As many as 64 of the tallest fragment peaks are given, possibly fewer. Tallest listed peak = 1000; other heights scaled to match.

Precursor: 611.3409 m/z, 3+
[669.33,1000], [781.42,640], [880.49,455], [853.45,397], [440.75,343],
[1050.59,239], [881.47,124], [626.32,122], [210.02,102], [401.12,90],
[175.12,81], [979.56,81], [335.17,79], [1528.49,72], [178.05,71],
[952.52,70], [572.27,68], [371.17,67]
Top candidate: GRIEPVEVVALPFYSR (prob. 0.90)
Calculated mass: 1830.9992 Da
Error: +0.9 ppm
Cleavages seen: 7 of 15
From protein: Aminomethyltransferase (gcvT, A0A9R0U761)
Position in protein: 347-362
Taxon: Amycolatopsis mediterranei
Observed mass: 1831.001 Da
Order not fixed by the main ion series: G1-E7, F13-S15
Peaks accounted for: 669.33 y5, 781.42 b7, 880.49 b8, 853.45 y7, 440.75 b8++, 1050.59 b10, 175.12 y1, 979.56 b9, 335.17 y5++, 952.52 y8, 572.27 y4

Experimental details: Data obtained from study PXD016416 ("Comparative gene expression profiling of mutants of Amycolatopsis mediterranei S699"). Biological source: Amycolatopsis mediterranei S699. Sample details: material: cells. Cleaved with trypsin. Data were collected on Q Exactive.